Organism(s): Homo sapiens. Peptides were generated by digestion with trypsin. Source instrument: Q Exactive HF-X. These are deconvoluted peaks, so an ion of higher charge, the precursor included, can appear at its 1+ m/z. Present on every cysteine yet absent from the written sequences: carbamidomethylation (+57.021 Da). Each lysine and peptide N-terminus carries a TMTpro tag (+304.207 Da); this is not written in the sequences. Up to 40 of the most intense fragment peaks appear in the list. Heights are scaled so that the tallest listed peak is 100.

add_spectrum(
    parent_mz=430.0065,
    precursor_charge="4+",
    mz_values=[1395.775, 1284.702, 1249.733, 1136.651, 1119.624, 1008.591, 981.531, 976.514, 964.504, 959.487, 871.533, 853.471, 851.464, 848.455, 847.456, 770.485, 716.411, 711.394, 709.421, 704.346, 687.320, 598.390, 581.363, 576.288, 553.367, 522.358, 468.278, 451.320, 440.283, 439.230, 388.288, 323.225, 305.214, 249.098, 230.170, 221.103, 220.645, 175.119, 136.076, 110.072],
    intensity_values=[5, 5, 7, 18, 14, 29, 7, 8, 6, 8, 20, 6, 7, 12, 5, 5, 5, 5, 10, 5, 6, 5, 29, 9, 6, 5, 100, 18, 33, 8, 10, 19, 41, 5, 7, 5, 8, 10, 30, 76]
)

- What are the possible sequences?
  YIQHTYRK
Conf.: very high
Close rivals: none

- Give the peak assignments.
  b1 468.278; imm H 110.072; cleaved tag 305.214; a1 440.283; imm Y 136.076; b2 581.363; y5 1008.591; y4 871.533; y1 451.320; y6 1136.651; y6-NH3 1119.624; b3 709.421; y7 1249.733; a2 553.367; y3 770.485

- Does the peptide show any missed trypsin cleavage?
  Missed cleavage count: 1; located after R7.

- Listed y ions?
  y1, y3, y4, y5, y6 and y7.